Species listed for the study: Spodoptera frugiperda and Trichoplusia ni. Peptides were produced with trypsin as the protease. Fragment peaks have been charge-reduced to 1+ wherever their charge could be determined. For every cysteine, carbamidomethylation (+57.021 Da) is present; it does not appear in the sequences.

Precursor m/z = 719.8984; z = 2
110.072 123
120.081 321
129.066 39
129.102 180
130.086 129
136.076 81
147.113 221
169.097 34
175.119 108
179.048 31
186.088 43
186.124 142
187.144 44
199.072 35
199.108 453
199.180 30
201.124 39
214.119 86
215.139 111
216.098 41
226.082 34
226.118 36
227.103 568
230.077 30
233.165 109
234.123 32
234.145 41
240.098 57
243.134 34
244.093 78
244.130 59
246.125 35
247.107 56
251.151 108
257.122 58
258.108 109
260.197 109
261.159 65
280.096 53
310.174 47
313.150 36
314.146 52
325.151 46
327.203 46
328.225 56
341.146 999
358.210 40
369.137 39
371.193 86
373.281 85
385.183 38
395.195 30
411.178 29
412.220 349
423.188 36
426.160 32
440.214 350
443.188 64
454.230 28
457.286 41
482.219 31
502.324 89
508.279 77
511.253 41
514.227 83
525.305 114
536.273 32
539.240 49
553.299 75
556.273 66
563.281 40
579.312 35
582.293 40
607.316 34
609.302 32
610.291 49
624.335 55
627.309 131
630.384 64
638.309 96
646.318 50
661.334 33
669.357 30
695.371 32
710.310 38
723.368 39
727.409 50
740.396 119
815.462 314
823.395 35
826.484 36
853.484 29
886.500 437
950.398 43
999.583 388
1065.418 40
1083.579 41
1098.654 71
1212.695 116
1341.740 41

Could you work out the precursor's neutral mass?
Taking the proton mass 1.00728 off the m/z and then multiplying by 2 gives 1437.782 Da.

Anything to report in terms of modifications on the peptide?
No.

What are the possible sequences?
PENVLAGQQELIK (very high, 99%)

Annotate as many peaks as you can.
[(147.113, "y_1"), (260.197, "y_2"), (373.281, "y_3"), (502.324, "y_4"), (630.384, "y_5"), (815.462, "y_7"), (886.500, "y_8"), (999.583, "y_9"), (1098.654, "y_10"), (1212.695, "y_11"), (1341.740, "y_12"), (227.103, "b_2"), (341.146, "b_3"), (440.214, "b_4"), (553.299, "b_5"), (624.335, "b_6"), (129.102, "y_1-H2O"), (130.086, "y_1-NH3"), (423.188, "b_4-NH3"), (536.273, "b_5-NH3"), (199.108, "a_2"), (313.150, "a_3"), (412.220, "a_4"), (525.305, "a_5"), (129.066, "int. AG"), (186.088, "int. GQ"), (186.124, "int. NV-CO"), (214.119, "int. NV"), (215.139, "int. EL-CO"), (216.098, "int. EN-CO"), (226.082, "int. EN-H2O"), (240.098, "int. QE-H2O"), (243.134, "int. EL"), (244.093, "int. EN"), (257.122, "int. QQ"), (258.108, "int. QE"), (314.146, "int. GQQ"), (327.203, "int. NVL"), (371.193, "int. QEL"), (385.183, "int. AGQQ"), (443.188, "int. GQQE")]